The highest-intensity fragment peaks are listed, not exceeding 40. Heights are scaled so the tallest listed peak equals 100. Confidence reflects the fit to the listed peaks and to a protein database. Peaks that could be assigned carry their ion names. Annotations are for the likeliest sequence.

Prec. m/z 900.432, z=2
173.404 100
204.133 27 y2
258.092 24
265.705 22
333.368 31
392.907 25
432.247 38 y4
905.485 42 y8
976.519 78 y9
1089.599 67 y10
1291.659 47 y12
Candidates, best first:
- DYTEMALASC[+57.0215]LIEVGK: 90%
Formula: C77H126N18O27S2; Theoretical neutral mass: 1798.8481 Da; Cleavages seen: 6 of 15; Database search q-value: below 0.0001; Species: Ferrimicrobium acidiphilum; Specificity: one end was not made by the enzyme; Order not shown by the fragments: D1-E4, M5-A6, S9-I12, E13-V14, G15-K16

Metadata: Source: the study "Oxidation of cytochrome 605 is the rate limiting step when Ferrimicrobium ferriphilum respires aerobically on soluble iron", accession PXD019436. The sample originates from Ferrimicrobium acidiphilum DSM 19497. Sample conditions: strain: DSM 19497; material: cells. The proteins were cleaved with trypsin. How were the spectra acquired? On Orbitrap Fusion, using HCD.